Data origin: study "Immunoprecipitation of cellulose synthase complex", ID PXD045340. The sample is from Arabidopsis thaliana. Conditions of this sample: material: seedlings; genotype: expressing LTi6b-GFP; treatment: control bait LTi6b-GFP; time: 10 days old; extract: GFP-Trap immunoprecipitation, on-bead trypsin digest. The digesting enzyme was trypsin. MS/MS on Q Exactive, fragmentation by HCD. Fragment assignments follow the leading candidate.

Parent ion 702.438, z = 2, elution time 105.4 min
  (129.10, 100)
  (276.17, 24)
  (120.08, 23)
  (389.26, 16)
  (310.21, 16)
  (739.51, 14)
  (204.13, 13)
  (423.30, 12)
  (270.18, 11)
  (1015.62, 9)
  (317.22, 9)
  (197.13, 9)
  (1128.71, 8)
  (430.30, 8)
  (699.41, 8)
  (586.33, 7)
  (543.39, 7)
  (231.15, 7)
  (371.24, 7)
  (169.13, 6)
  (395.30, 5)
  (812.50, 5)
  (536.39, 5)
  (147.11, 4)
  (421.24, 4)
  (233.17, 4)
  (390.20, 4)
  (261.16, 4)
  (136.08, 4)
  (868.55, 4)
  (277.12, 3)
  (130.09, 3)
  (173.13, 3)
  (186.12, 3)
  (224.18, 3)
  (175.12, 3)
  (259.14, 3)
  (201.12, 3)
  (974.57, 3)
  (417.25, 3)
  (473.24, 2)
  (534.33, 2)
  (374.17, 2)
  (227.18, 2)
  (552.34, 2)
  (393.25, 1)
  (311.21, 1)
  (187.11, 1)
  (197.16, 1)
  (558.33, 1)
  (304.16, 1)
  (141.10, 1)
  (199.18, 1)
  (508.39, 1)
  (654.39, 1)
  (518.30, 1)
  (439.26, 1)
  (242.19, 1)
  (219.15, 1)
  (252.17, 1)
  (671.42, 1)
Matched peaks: 120.08: imm(F), 129.10: y1-H2O, 130.09: y1-NH3, 147.11: y1, 186.12: y2-H2O, 187.11: y2-NH3, 204.13: y2, 259.14: b2-NH3, 276.17: b2, 310.21: internal-PVL, 317.22: y3, 371.24: b3-H2O, 374.17: internal-FEP, 389.26: b3, 390.20: internal-IFE, 423.30: internal-PVLL, 430.30: y4, 439.26: internal-EPVL, 473.24: internal-FEPV, 518.30: internal-KIFE, 543.39: y5, 739.51: y7, 868.55: y8, 974.57: b8, 1015.62: y9, 1128.71: y10
Rank 1: FKIFEPVLLLGK
ID confidence: near certain
Mods: none
Calculated monoisotopic mass: 1402.8588 Da
Backbone bonds with an ion: 9 of 11
Order taken from the database: F1-K2, P6-V7